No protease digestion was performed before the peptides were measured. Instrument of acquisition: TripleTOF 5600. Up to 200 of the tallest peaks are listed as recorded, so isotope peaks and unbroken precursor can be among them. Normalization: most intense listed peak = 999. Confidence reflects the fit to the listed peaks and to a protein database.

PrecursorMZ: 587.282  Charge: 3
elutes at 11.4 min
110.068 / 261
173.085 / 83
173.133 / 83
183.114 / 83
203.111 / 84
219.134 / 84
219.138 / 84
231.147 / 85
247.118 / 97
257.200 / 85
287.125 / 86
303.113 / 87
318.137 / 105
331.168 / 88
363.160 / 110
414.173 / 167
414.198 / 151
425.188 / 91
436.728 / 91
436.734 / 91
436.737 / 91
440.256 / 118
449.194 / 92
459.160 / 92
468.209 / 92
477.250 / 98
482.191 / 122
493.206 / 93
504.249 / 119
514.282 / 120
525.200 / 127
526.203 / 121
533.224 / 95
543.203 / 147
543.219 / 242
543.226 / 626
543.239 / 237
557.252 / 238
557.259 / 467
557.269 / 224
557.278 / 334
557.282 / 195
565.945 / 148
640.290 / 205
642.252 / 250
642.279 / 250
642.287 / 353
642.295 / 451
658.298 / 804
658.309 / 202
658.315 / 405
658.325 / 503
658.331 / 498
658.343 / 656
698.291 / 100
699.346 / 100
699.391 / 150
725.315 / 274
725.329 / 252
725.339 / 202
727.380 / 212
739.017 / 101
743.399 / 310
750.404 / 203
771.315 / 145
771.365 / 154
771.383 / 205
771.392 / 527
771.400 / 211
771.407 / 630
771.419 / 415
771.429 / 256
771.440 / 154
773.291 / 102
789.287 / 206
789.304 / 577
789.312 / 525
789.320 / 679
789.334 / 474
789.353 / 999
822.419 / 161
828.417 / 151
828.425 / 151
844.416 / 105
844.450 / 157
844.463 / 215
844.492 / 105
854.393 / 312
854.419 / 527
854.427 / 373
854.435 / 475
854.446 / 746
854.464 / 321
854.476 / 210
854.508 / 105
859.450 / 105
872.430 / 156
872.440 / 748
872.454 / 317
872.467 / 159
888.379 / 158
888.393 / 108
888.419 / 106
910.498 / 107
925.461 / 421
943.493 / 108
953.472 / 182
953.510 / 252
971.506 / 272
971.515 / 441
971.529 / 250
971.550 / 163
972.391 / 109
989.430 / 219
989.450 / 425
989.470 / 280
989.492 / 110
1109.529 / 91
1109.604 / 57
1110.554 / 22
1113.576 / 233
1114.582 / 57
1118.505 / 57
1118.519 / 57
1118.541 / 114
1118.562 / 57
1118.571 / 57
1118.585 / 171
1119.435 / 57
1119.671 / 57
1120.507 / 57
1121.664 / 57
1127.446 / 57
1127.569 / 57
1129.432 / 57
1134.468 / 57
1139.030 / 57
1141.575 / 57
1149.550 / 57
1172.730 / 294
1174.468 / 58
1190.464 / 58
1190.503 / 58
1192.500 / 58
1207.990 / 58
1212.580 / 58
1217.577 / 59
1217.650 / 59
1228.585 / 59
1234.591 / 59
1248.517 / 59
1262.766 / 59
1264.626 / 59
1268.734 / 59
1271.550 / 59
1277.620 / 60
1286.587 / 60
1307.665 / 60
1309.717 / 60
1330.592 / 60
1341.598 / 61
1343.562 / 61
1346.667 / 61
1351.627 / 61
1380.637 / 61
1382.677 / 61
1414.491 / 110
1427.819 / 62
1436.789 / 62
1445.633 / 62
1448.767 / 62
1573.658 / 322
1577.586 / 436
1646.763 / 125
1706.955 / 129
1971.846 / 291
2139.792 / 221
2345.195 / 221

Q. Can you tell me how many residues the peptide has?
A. The peptide has 16 residues.

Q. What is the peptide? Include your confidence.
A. RPSTDTITVM(ox)VENSHG (99%)

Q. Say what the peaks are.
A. {"414.17": "y4", "436.73": "b8(2+)", "477.25": "b9-18(2+)", "525.20": "y5-18", "543.22": "y5", "557.27": "b5", "565.95": "p-64(3+)", "642.29": "y6", "658.32": "b6", "771.32": "y7-18", "771.40": "b7", "789.32": "y7", "844.45": "a8", "854.44": "b8-18", "872.45": "b8", "888.39": "y8", "953.51": "b9-18", "971.52": "b9", "989.43": "y9", "1118.54": "b10", "1346.67": "b12"}

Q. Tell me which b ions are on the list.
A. b5, b6, b7, b8, b9, b10 and b12.

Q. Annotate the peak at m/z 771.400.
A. The peak at m/z 771.400 comes from b7, that is, the first 7 residues (RPSTDTI), charge 1+.